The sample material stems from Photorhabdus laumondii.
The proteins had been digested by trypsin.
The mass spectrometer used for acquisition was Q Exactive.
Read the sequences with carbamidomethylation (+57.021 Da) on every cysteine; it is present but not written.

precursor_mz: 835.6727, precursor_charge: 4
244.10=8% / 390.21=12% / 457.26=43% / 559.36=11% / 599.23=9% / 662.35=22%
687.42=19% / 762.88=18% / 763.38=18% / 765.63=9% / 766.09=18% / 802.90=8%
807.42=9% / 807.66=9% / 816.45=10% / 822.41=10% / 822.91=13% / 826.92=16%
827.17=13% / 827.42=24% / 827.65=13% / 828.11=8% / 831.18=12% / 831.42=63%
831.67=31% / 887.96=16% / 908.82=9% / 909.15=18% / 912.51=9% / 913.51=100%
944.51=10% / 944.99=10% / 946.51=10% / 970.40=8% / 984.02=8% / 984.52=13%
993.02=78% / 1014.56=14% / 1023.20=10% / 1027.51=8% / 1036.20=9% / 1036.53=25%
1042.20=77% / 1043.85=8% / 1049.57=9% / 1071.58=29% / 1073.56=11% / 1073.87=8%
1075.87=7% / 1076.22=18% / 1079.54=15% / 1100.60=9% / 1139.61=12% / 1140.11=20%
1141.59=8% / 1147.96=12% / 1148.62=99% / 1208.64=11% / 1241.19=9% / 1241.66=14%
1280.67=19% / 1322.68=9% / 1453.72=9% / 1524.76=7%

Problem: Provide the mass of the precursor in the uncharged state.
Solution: Neutral mass: 3338.662 Da; formula: (m/z − 1.00728) × 4.

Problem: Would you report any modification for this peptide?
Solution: None.

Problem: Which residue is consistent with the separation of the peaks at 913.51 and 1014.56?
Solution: Observed difference: 101.05. Matching residue: threonine (T). Residue mass: 101.05.

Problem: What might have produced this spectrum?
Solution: NTGDDLNEGKPTLPLLHAMNHGTPEQSALIR
P(correct): 0.99
Close rivals: nothing close

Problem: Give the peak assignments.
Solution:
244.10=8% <internal-NE> / 390.21=12% <none> / 457.26=43% <y8 2+> / 559.36=11% <y5> / 599.23=9% <b6-NH3> / 662.35=22% <y18 3+>
687.42=19% <y6> / 762.88=18% <y14 2+> / 763.38=18% <y14 2+ iso1> / 765.63=9% <none> / 766.09=18% <y21 3+> / 802.90=8% <none>
807.42=9% <none> / 807.66=9% <none> / 816.45=10% <y7> / 822.41=10% <y15-H2O 2+> / 822.91=13% <y15-NH3 2+> / 826.92=16% <none>
827.17=13% <none> / 827.42=24% <none> / 827.65=13% <none> / 828.11=8% <none> / 831.18=12% <parent-H2O 4+> / 831.42=63% <y15 2+>
831.67=31% <none> / 887.96=16% <y16 2+> / 908.82=9% <y25 3+> / 909.15=18% <y25 3+ iso1> / 912.51=9% <none> / 913.51=100% <y8>
944.51=10% <y17 2+> / 944.99=10% <y17 2+ iso1> / 946.51=10% <y26 3+> / 970.40=8% <none> / 984.02=8% <y18-H2O 2+> / 984.52=13% <y18-NH3 2+>
993.02=78% <y18 2+> / 1014.56=14% <y9> / 1023.20=10% <y28 3+> / 1027.51=8% <none> / 1036.20=9% <none> / 1036.53=25% <none>
1042.20=77% <y29 3+> / 1043.85=8% <none> / 1049.57=9% <y19 2+> / 1071.58=29% <y10> / 1073.56=11% <none> / 1073.87=8% <none>
1075.87=7% <y30 3+> / 1076.22=18% <y30 3+ iso1> / 1079.54=15% <none> / 1100.60=9% <none> / 1139.61=12% <y21-H2O 2+> / 1140.11=20% <y21-NH3 2+>
1141.59=8% <none> / 1147.96=12% <none> / 1148.62=99% <y21 2+> / 1208.64=11% <y11> / 1241.19=9% <y23 2+> / 1241.66=14% <none>
1280.67=19% <none> / 1322.68=9% <y12> / 1453.72=9% <y13> / 1524.76=7% <y14>

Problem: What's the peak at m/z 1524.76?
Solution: The peak at m/z 1524.76 belongs to y14, i.e. the last 14 residues (AMNHGTPEQSALIR), charge 1+.

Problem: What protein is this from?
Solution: Octaprenyl diphosphate synthase (ispB, A0A6L9JTE2), residues 226 to 256.

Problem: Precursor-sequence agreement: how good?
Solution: The calculated m/z is 835.6742, so the error is -1.8 ppm.